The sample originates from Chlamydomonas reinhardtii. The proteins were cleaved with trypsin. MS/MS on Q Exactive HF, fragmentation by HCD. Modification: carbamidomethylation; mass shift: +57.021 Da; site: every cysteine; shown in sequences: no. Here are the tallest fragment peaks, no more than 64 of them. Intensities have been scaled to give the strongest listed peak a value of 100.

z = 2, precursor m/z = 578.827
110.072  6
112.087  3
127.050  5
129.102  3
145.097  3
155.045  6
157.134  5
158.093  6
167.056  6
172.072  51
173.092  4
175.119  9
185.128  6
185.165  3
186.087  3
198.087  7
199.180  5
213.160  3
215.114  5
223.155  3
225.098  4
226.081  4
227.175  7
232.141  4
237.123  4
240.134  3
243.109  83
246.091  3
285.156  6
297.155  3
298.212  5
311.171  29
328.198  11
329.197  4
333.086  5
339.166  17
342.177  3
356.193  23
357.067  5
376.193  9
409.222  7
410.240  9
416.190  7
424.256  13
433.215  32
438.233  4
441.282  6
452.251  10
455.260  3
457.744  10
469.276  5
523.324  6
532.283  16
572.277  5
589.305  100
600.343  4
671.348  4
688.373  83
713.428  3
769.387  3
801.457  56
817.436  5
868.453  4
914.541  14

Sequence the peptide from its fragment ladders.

The precursor sits at m/z 578.827 with charge 2+, so the neutral mass is 1155.639 Da.

Reading from the C-terminal end, the y series starts at water plus a proton (19.018):
y1 175.119: +156.101 = R
y2 232.141: +57.022 = G
y4 376.193: +144.052 = maybe G + S; order not shown
y5 433.215: +57.022 = G
y6 532.283: +99.068 = V
y7 589.305: +57.022 = G
y8 688.373: +99.068 = V
y9 801.457: +113.084 = L/I
y10 914.541: +113.084 = L/I
Last y ion to MH+: 242.11 = maybe N + Q; order not shown

For the b series, read from the N-terminus and start from a proton (1.007):
b2 172.072: +171.065 = maybe G + N; order not shown
b3 243.109: +71.037 = A
b4 356.193: +113.084 = L/I
b5 469.276: +113.083 = L/I

Reading, N- to C-terminus: <171.065>ALLVGVG<144.052>GR (unresolved stretches are given as masses). Leu and Ile weigh the same, so both are written L.

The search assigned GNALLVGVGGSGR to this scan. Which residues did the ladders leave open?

Gap 171.065 -> GN (171.064)
Gap 144.052 -> GS (144.053)
Total: 1155.636 Da calculated, 1155.639 Da from the precursor.

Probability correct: 0.99
What each peak is: y7 589.305 | b3 243.109 | y8 688.373 | y9 801.457 | b2 172.072 | y5 433.215 | b4 356.193 | b4-NH3 339.166 | y6 532.283 | y10 914.541 | a4 328.198 | b5-NH3 452.251 | y1 175.119 | y4 376.193 | y5-NH3 416.190 | int LL 227.175 | a5 441.282 | int AL 185.128 | y1-NH3 158.093 | b2-NH3 155.045 | a3 215.114 | int LL-CO 199.180 | int ALL 298.212 | b5 469.276 | y7-NH3 572.277 | int AL-CO 157.134 | b3-H2O 225.098 | y2 232.141 | b3-NH3 226.081 | y8-NH3 671.348 | int LV-CO 185.165 | imm R-NH3 112.087 | int NA 186.087 | int LV 213.160